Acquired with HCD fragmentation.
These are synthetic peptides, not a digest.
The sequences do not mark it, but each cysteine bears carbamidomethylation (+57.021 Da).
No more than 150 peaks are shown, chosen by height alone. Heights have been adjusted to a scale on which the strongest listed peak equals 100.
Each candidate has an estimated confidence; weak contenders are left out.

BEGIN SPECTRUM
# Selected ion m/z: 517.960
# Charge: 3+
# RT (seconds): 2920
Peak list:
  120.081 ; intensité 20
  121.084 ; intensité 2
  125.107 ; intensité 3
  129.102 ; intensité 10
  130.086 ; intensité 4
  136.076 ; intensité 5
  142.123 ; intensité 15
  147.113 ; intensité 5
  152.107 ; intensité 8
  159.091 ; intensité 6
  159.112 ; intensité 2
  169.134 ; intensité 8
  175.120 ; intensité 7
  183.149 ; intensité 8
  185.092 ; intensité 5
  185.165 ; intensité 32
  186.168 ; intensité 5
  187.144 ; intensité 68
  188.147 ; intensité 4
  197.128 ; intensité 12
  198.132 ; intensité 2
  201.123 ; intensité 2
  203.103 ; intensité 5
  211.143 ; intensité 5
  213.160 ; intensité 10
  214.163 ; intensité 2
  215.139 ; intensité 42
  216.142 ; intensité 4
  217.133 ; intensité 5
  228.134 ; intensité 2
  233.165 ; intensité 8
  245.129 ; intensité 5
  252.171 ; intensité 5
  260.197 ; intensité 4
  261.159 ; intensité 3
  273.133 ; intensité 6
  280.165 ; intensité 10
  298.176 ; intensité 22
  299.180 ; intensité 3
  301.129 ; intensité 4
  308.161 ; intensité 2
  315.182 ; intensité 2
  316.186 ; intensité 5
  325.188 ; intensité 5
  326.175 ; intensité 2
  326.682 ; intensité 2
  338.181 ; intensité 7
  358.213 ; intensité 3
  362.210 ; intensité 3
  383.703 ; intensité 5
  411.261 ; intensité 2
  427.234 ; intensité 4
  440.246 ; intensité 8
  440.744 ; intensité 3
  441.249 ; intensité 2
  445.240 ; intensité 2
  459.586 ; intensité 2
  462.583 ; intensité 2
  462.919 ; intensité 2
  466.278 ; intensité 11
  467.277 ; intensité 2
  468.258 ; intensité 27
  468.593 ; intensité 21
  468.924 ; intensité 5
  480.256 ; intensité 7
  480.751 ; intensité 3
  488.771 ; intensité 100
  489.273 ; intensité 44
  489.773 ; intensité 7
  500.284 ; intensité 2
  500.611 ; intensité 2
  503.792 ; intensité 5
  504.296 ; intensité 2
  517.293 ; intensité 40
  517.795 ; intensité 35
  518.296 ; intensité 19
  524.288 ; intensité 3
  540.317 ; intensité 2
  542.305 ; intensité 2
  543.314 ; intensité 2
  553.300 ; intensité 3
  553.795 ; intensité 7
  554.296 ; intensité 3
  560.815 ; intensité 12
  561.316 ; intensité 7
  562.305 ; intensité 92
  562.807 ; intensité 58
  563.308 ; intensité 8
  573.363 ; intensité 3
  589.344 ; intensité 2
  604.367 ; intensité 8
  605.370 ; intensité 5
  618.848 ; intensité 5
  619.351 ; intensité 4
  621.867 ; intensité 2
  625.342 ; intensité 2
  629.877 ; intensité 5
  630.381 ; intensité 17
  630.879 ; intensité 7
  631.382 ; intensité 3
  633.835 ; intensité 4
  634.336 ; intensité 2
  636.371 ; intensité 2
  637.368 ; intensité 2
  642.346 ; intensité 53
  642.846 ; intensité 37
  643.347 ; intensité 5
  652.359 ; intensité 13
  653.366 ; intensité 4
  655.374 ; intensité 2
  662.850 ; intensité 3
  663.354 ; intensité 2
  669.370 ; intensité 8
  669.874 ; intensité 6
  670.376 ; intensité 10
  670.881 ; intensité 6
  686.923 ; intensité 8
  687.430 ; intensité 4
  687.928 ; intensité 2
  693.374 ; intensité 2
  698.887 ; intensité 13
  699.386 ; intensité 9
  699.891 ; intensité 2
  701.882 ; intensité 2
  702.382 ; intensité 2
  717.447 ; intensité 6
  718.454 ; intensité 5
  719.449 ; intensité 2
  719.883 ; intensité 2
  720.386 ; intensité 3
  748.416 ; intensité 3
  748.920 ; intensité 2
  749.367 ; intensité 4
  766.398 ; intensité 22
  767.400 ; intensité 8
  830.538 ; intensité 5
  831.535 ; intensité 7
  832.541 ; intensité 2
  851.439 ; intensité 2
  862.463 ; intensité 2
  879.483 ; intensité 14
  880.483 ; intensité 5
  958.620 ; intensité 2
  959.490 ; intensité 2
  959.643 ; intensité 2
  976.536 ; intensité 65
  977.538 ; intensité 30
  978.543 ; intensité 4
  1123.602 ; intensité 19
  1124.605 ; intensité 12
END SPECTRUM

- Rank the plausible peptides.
  LTTIFPLNWKYR
Confidence: firm, 99%
Could also be: none in contention

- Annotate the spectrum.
  120.081 = imm(F); 121.084 = imm(F) M+1; 136.076 = imm(Y); 159.091 = imm(W); 175.120 = y1; 183.149 = internal PL-CO; 185.092 = internal TT-H2O; 187.144 = a2; 188.147 = a2 M+1; 197.128 = b2-H2O; 198.132 = b2-H2O M+1; 203.103 = internal TT; 211.143 = internal PL; 215.139 = b2; 216.142 = b2 M+1; 217.133 = internal FP-CO; 228.134 = internal LN; 233.165 = internal IF-CO; 245.129 = internal FP; 261.159 = internal IF; 273.133 = internal NW-CO; 298.176 = b3-H2O; 299.180 = b3-H2O M+1; 301.129 = internal NW; 315.182 = internal WK; 316.186 = b3; 325.188 = internal PLN; 326.682 = y4²⁺; 338.181 = y2; 358.213 = internal IFP; 362.210 = internal TIF; 383.703 = y5²⁺; 411.261 = b4-H2O; 440.246 = y6²⁺; 440.744 = y6²⁺ M+1; 441.249 = y6²⁺ M+2; 466.278 = y3; 467.277 = y3 M+1; 480.256 = y7-NH3²⁺; 488.771 = y7²⁺; 489.273 = y7²⁺ M+1; 489.773 = y7²⁺ M+2; 542.305 = internal LNWK; 543.314 = internal LNWK M+1; 553.795 = y8-NH3²⁺; 554.296 = y8-NH3²⁺ M+1; 562.305 = y8²⁺; 562.807 = y8²⁺ M+1; 563.308 = y8²⁺ M+2; 618.848 = y9²⁺; 619.351 = y9²⁺ M+1; 652.359 = y4; 653.366 = y4 M+1; 655.374 = b6-H2O; 669.370 = y10²⁺; 669.874 = y10²⁺ M+1; 749.367 = y5-NH3; 766.398 = y5; 767.400 = y5 M+1; 862.463 = y6-NH3; 879.483 = y6; 880.483 = y6 M+1; 976.536 = y7; 977.538 = y7 M+1; 978.543 = y7 M+2; 1123.602 = y8; 1124.605 = y8 M+1

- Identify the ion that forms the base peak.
  m/z 488.771 is identified as y7²⁺, representing the last 7 residues (PLNWKYR), charge 2+.

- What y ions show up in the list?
  y1, y2, y3, y4, y5, y6, y7, y8, y9 and y10.

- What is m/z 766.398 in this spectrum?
  The peak at m/z 766.398 is the ion y5, which here means the last 5 residues (NWKYR), charge 1+.

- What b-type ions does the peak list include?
  b2 and b3.